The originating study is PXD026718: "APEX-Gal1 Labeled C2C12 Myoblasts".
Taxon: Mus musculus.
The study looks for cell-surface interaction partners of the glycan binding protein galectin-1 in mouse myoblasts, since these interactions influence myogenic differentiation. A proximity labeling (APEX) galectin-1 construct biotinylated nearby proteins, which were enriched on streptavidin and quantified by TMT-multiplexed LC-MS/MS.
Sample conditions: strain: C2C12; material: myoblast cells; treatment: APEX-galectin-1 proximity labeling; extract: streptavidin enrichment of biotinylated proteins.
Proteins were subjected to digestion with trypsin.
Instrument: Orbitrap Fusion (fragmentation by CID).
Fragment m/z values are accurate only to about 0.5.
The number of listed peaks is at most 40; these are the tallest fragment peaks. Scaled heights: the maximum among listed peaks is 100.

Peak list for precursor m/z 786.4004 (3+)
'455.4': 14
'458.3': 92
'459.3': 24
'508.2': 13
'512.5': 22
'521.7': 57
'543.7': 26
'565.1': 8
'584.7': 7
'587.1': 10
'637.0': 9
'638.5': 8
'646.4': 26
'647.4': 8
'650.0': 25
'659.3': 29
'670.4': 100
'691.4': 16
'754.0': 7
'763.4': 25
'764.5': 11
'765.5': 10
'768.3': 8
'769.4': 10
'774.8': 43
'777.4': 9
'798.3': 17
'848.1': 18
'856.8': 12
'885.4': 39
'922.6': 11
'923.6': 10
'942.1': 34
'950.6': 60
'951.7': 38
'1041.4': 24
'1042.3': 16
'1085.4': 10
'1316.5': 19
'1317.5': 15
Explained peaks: 458.3: y4, 646.4: y6 +GM, 774.8: y7 +Q, 1041.4: y10 +PGL, 521.7: y10++, 565.1: y11++ +S, 637.0: y13++ +SG, 798.3: y17++, 455.4: b3 +(+229.16)-GPA, 512.5: b4 +G, 763.4: b7 +PPG, 587.1: b12++, 659.3: b14++ +GS, 856.8: b18++, 885.4: b19++ +G, 950.6: b20++ +M, 650.0: b14-H2O++, 459.3: y4 13C, 647.4: y6 13C, 764.5: b7 13C, 1042.3: y10 13C
Leading candidate: (+229.16)-GPAGPPGPPGASGSPGLQGMPGER
Posterior probability: 90%
Modified residues: a TMT 6/10/11-plex tag on the N-terminus | Elemental formula: C98[13C]4H162N29[15N]O32S | Error: -0.1 ppm | Matched intensity: 61% | Backbone bonds with an ion: 11 of 23 | Measured neutral mass: 2356.179 Da